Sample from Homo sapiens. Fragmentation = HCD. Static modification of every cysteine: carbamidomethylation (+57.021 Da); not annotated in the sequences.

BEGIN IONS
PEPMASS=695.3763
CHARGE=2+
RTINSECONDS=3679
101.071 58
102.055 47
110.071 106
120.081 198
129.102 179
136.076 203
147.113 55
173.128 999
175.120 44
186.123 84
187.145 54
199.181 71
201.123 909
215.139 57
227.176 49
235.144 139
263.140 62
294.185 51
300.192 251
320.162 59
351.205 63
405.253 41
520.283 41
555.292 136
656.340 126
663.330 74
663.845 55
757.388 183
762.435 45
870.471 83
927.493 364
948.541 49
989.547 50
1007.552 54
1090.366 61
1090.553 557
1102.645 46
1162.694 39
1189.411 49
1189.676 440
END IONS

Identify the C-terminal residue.
Residue: phenylalanine (F).

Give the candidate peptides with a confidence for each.
- TVVYGITTGFGKF [confident]

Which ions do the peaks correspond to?
ion	m/z
imm(F)	120.08
imm(Y)	136.08
a2	173.13
internal GK	186.12
internal IT-28	187.15
b2	201.12
internal IT	215.14
internal VY-28	235.14
internal VY	263.14
y2	294.19
b3	300.19
y6-17^2+	320.16
y3	351.21
y5	555.29
y6	656.34
y7	757.39
y8	870.47
y9	927.49
y10	1090.55